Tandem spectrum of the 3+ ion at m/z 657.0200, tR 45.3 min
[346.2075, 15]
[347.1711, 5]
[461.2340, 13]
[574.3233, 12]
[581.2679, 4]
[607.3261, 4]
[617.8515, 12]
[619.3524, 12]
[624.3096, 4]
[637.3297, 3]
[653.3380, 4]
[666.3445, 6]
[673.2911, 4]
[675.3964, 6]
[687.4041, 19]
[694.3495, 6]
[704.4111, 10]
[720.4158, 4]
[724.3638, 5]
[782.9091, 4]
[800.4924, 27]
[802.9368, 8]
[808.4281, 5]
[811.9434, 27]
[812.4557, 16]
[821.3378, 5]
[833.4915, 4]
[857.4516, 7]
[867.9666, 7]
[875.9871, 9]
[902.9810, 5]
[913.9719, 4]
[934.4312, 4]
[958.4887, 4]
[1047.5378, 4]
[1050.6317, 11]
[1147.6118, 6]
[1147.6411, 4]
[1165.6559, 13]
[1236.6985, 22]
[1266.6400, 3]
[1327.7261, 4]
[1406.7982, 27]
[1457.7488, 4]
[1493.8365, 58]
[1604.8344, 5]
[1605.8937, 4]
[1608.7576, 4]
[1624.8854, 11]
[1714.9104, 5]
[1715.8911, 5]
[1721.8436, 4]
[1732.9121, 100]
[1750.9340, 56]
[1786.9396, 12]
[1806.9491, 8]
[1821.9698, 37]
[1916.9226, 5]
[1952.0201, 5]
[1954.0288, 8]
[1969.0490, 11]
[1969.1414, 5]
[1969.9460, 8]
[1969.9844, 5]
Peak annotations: [(346.2075, "y3 +AQK"), (461.2340, "y4 +D"), (574.3233, "y5 +L"), (687.4041, "y6 +L"), (800.4924, "y7 +I"), (1050.6317, "y9 +HI"), (1165.6559, "y10 +D"), (1236.6985, "y11 +A"), (675.3964, "y12^2 +L"), (1406.7982, "y13 +G"), (1493.8365, "y14 +S"), (811.9434, "y15^2 +E"), (1750.9340, "y16 +Q"), (1821.9698, "y17 +A"), (347.1711, "b3 +FAQ"), (1147.6411, "y10-18"), (802.9368, "y15-18^2"), (1732.9121, "y16-18"), (1969.0490, "parent")]
Call: FAQESGLADHIILLDAQK
Confidence: firm
Formula: C88H141N23O28
Monoisotopic mass: 1968.0316 Da
Bonds covered: 14 of 17
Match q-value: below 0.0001

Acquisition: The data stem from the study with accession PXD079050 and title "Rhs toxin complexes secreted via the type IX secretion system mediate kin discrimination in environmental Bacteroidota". Species of origin: Chryseobacterium nematophagum. Overnight culture supernatants were filtered and proteins precipitated with TCA, then digested with trypsin by FASP. Peptides were run by nanoLC on a C18 Aurora column coupled to a timsTOF HT in DDA-PASEF mode. Conditions of this sample: material: culture supernatant (secreted proteins); time: overnight culture; extract: TCA precipitation. Enzyme used for proteolysis: trypsin. Tandem mass spectra were obtained on timsTOF HT.